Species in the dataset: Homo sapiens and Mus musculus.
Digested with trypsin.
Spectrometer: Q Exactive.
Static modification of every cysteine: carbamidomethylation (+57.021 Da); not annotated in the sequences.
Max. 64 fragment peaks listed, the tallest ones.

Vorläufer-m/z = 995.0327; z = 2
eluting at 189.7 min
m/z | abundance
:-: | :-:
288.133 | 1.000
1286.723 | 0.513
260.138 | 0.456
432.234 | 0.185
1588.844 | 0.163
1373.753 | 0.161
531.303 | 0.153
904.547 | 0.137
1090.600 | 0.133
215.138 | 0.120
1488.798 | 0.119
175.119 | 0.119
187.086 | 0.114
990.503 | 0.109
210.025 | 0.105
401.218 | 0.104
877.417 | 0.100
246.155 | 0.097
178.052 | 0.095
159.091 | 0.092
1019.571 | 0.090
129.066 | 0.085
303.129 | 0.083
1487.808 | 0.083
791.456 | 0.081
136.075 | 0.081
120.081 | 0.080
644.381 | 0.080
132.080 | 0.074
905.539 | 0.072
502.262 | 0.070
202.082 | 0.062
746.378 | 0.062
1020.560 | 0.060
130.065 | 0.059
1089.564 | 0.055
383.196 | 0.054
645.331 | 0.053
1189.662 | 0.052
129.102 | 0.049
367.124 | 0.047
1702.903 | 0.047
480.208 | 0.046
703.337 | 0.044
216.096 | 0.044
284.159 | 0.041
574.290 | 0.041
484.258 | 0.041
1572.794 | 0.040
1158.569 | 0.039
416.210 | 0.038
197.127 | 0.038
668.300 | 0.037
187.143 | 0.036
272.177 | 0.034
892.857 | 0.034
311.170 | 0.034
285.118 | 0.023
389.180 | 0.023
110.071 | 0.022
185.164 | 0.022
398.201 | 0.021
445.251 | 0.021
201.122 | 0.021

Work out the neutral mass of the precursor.
(m/z − 1.00728) × 2 = 1988.051 Da.

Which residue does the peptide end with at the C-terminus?
The residue is arginine (R).

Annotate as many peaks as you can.
y1 at 175.12; y2 at 246.16; y3 at 432.23; y4 at 531.30; y5 at 644.38; y6 at 791.46; y7 at 904.55; y8 at 1019.57; y9 at 1090.60; y10 at 1189.66; y11 at 1286.72; y12 at 1373.75; y13 at 1487.81; y14 at 1588.84; b2 at 288.13; b3 at 401.22; b4 at 502.26; b6 at 703.34; b4-H2O at 484.26; a2 at 260.14; internal IT-CO at 187.14; internal PV at 197.13; internal NS at 202.08; internal IT at 215.14; internal TN at 216.10; internal SPV at 284.16; internal TNS-H2O at 285.12; internal TNS at 303.13; internal NSPV at 398.20; internal ITNS at 416.21; imm F at 120.08; imm W at 159.09

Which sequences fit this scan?
TWITNSPVADLFIVWAR
Estimated probability: 99%

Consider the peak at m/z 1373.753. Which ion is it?
m/z 1373.753 is labelled y12, which refers to the last 12 residues (SPVADLFIVWAR), charge 1+.

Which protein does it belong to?
Glutaryl-CoA dehydrogenase, mitochondrial (Gcdh, Q60759, Mus musculus), residues 211 to 227.